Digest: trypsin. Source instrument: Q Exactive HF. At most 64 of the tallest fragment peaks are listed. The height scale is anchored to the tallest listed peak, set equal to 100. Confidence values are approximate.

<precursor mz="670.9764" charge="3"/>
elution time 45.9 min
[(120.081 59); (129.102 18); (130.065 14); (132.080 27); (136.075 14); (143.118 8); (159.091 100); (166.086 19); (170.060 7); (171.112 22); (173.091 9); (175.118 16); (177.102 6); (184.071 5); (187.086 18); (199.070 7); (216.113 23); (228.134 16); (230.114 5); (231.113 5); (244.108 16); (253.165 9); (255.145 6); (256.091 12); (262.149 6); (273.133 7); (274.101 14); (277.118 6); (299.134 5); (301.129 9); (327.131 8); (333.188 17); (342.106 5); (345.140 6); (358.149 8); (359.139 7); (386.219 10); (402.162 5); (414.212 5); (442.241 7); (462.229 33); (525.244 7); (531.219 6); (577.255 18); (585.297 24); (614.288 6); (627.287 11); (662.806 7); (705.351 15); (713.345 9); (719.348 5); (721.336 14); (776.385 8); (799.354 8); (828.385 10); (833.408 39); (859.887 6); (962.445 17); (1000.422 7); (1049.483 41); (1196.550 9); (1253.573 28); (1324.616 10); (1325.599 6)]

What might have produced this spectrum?
- IGGWGDTAGFSEGAKDEASR (0.99)

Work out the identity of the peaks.
120.081,imm. F
143.118,a2
159.091,imm. W
171.112,b2
173.091,TA internal
175.118,y1
216.113,GW-CO internal
228.134,b3
230.114,TAG internal
244.108,GW internal
256.091,GDT-H2O internal
262.149,y2
274.101,GDT internal
301.129,GGW internal
333.188,y3
345.140,GDTA internal
358.149,GGWG internal
386.219,a4
414.212,b4
462.229,y4
525.244,y10++
577.255,y5
627.287,y12++
662.806,y13++
705.351,y6
776.385,y7
799.354,y16++
833.408,y8
1196.550,y11
1253.573,y12
1324.616,y13

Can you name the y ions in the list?
y1, y2, y3, y4, y5, y6, y7, y8, y10, y11, y12, y13 and y16.